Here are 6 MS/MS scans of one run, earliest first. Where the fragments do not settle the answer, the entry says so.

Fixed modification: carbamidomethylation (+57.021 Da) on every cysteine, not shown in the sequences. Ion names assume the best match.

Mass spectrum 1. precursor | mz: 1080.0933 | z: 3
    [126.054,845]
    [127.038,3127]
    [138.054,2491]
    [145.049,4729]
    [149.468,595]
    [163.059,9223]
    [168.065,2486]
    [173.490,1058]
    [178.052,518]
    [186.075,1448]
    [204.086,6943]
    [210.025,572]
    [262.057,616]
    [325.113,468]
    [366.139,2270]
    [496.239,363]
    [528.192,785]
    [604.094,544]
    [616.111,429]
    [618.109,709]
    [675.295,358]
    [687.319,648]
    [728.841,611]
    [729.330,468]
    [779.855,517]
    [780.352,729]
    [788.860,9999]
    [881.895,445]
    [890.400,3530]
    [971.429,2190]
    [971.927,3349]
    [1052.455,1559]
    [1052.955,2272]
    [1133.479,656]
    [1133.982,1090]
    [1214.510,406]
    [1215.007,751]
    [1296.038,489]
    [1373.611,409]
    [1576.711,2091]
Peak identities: nothing assigned
Possible identities: no confident match

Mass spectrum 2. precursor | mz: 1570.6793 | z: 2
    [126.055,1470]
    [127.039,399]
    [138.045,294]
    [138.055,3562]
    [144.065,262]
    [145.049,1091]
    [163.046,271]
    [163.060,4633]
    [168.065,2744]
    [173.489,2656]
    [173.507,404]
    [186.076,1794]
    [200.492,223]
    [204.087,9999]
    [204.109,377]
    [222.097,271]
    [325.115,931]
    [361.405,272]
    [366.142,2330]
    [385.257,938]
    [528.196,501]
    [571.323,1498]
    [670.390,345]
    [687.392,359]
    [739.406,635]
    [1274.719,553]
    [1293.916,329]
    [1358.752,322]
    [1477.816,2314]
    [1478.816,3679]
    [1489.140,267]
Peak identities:
385.257  y3
571.323  y5
670.390  y6
138.055  HexNAc fragment oxonium
144.065  HexNAc fragment oxonium
168.065  HexNAc-2H2O oxonium
186.076  HexNAc-H2O oxonium
204.087  HexNAc oxonium
366.142  HexHexNAc oxonium
528.196  Hex2HexNAc oxonium
739.406  Y1^2
1274.719  Y0
1477.816  Y1
1478.816  Y1 M+1
Possible identities: {"LN[Glycan:HexNAc2Hex9]YTLVGEPLR at M+1": 0.90}
Mods: an N-glycan of composition HexNAc2Hex9 on N2 | Molecular formula: C128H211N17O72 | Matched intensity: 68% | Stretches of unproven order: L1-L5, G7-E8, P9-R11

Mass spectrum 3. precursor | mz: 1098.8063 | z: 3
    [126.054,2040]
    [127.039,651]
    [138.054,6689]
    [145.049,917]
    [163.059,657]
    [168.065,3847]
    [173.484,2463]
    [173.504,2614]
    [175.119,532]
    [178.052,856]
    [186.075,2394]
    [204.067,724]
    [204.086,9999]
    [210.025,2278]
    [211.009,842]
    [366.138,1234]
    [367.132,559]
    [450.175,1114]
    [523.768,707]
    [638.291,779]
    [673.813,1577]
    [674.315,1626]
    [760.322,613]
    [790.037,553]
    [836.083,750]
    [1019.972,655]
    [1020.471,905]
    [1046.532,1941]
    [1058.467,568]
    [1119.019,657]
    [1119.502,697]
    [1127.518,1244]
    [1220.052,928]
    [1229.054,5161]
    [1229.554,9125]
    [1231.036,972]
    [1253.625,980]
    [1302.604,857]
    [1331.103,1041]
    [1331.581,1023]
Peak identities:
175.119  y1
450.175  y3
1058.467  y8
1019.972  y17^2
138.054  HexNAc fragment oxonium
168.065  HexNAc-2H2O oxonium
186.075  HexNAc-H2O oxonium
204.086  HexNAc oxonium
366.138  HexHexNAc oxonium
1127.518  Y0^2
1229.054  Y1^2
1020.471  y17^2 M+1
1229.554  Y1^2 M+1
Possible identities: {"TNSSFIQGFVDHVKEDCDR, glycosylated (about 1038 Da of glycan, composition uncertain), taking the precursor as the M+2 isotope peak": 0.90}

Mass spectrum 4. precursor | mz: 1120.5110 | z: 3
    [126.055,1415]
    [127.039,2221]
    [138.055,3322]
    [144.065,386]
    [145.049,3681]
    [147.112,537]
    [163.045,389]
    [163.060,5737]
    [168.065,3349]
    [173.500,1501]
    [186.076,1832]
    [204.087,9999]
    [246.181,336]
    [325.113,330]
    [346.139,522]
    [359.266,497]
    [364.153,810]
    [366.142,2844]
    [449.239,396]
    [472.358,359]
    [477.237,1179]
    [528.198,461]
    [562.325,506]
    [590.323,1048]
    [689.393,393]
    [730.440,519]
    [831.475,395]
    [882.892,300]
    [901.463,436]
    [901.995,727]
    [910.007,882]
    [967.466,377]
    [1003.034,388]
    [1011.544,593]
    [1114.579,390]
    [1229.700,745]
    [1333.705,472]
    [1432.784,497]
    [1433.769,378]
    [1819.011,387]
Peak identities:
147.112  y1
246.181  y2
359.266  y3
472.358  y4
730.440  y6
831.475  y7
364.153  b3
477.237  b4
590.323  b5
689.393  b6
346.139  b3-H2O
449.239  a4
562.325  a5
138.055  HexNAc fragment oxonium
144.065  HexNAc fragment oxonium
168.065  HexNAc-2H2O oxonium
186.076  HexNAc-H2O oxonium
204.087  HexNAc oxonium
366.142  HexHexNAc oxonium
528.198  Hex2HexNAc oxonium
910.007  Y0^2
1011.544  Y1^2
1819.011  Y0
Possible identities: {"FSELIVNN[Glycan:HexNAc2Hex7]ATEELLVK": 0.90}
Mods: an N-glycan of composition HexNAc2Hex7 on N8 | Molecular formula: C140H231N21O72 | Error: +1.5 ppm | Matched intensity: 61% | Stretches of unproven order: F1-E3, N7-A9

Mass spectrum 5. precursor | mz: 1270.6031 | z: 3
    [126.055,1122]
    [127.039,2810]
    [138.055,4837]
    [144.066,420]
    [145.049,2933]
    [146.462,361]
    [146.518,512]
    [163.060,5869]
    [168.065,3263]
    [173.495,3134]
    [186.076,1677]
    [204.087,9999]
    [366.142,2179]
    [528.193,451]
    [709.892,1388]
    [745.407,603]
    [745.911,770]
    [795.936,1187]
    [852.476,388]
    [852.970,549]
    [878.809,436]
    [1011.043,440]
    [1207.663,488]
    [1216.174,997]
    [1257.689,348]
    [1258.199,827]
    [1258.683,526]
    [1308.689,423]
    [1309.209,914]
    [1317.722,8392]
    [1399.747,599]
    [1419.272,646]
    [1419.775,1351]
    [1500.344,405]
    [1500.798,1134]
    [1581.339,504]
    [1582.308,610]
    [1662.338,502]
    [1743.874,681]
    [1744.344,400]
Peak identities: nothing assigned
Possible identities: no reliable match

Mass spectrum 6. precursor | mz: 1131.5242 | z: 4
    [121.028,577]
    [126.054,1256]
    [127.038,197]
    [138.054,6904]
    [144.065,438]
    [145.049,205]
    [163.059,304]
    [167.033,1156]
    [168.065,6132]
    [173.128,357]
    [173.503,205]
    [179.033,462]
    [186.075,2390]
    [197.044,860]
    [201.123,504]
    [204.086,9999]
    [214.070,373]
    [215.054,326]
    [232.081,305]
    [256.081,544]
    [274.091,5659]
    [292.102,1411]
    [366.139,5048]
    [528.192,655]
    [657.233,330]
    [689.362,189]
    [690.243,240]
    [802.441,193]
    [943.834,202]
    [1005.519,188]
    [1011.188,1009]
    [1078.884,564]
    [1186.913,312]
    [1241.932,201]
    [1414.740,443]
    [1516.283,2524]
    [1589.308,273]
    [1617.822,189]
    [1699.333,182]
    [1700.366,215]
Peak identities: nothing assigned
Possible identities: no confident match

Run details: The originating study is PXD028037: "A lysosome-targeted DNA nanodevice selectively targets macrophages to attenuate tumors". The sample was prepared from Mus musculus. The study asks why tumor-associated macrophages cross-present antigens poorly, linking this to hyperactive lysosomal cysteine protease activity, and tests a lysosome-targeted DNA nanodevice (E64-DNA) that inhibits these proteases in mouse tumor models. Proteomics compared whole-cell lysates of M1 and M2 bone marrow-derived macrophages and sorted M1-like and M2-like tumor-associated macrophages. enzyme=trypsin. Instrument: Orbitrap Fusion Lumos (fragmentation by HCD).